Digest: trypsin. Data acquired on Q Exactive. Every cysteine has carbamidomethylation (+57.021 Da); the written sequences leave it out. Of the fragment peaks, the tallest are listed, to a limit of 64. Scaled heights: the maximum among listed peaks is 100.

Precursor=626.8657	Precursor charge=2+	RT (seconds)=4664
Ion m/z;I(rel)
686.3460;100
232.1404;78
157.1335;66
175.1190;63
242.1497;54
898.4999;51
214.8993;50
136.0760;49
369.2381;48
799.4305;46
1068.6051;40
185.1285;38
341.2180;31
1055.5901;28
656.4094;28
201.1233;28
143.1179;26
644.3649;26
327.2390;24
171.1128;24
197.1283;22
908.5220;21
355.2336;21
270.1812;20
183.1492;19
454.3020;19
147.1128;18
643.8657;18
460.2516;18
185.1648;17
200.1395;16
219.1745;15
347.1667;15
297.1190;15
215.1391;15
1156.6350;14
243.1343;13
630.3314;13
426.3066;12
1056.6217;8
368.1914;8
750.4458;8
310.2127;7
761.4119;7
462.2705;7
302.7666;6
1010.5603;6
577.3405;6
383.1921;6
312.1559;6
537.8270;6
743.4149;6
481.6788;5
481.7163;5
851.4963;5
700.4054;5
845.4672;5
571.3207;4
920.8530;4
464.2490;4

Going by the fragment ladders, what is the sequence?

Converting the precursor at m/z 626.8657 (2+) to neutral mass gives 1251.717 Da.

y ions: C-terminus first, starting mass water plus a proton (19.018):
y1 175.1190: +156.1012 = R
y2 232.1404: +57.0214 = G
y3 347.1667: +115.0263 = D
y4 460.2516: +113.0849 = L/I
y6 686.3460: +226.0944 = maybe E + P; order not shown
y7 799.4305: +113.0845 = L/I
y8 898.4999: +99.0694 = V
y10 1068.6051: +170.1052 = maybe A + V, or G + L/I; order not shown
Last y ion to MH+: 184.12 = maybe A + L/I; order not shown

We read the b series from the N-terminus, starting from a proton (1.007):
b2 185.1285: +184.1212 = maybe A + L/I; order not shown
b3 242.1497: +57.0212 = G
b4 355.2336: +113.0839 = L/I
b5 454.3020: +99.0684 = V

From these steps alone: (184.1212 Da)GLVL(226.0944 Da)LDGR. Read L as L or I.

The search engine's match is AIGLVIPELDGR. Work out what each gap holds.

- AI: calculated 184.121, observed 184.1212
- PE: calculated 226.095, observed 226.0944
The whole peptide comes to 1251.719 Da, against 1251.717 measured.

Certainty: 99%
Ions assigned:
- internal IG-CO, 143.1179
- a2, 157.1335
- internal IG, 171.1128
- y1, 175.1190
- b2, 185.1285
- internal EL-CO, 215.1391
- y2, 232.1404
- b3, 242.1497
- internal EL, 243.1343
- internal GLV, 270.1812
- internal VIP, 310.2127
- a4, 327.2390
- y3, 347.1667
- b4, 355.2336
- a5, 426.3066
- b5, 454.3020
- y4, 460.2516
- y6, 686.3460
- y7, 799.4305
- y8, 898.4999
- y10, 1068.6051